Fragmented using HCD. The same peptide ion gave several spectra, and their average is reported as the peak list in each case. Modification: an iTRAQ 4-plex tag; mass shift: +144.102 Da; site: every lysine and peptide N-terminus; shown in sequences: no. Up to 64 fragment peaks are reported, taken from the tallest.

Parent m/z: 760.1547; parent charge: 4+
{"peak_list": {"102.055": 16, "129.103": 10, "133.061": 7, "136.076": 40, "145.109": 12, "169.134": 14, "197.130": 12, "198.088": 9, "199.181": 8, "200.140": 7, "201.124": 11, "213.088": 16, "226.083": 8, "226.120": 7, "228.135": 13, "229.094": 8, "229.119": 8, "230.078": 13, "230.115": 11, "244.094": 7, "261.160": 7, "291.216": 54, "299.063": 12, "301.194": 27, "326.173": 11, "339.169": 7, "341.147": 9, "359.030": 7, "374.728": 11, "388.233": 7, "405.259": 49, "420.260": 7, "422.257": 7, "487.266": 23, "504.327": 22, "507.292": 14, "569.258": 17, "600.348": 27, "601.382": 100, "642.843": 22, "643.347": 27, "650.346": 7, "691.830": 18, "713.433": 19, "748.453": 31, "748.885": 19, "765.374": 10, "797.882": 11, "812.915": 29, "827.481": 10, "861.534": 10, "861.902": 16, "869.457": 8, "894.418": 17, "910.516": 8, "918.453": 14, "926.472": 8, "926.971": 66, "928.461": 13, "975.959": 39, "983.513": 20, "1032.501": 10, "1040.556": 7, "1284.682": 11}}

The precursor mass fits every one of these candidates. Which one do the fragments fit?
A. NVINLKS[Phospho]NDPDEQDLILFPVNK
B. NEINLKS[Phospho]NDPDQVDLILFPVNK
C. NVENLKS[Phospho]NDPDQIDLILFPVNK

C (NVENLKS[Phospho]NDPDQIDLILFPVNK). The matched b and y ions number 11 for A, 11 for B and 14 for C.

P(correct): 0.98
Identified fragments:
102.06 imm. E
145.11 tag ion
169.13 int(PV-CO)
197.13 int(PV)
200.14 int(NL-CO)
201.12 int(VE-CO)
213.09 int(DP)
226.08 int(EN-H2O)
228.14 int(NL)
229.12 int(VE)
230.08 int(ND)
244.09 int(EN)
261.16 int(LF)
291.22 y1
301.19 y4²⁺
341.15 int(PDQ)
374.73 y5²⁺
388.23 y2-NH3
405.26 y2
487.27 b3
504.33 y3
569.26 int(PDQID)
601.38 y4
642.84 b9-H3PO4²⁺
643.35 b9-H3PO4²⁺ 13C
691.83 b9²⁺
713.43 y11-H2O²⁺
748.45 y5
748.89 b11-H3PO4²⁺
812.92 b12-H3PO4²⁺
861.53 y6
861.90 b12²⁺
869.46 b13-H3PO4²⁺
918.45 b13²⁺
926.97 b14-H3PO4²⁺
975.96 b14²⁺
983.51 b15-H3PO4²⁺
1032.50 b15²⁺
1284.68 b9-H3PO4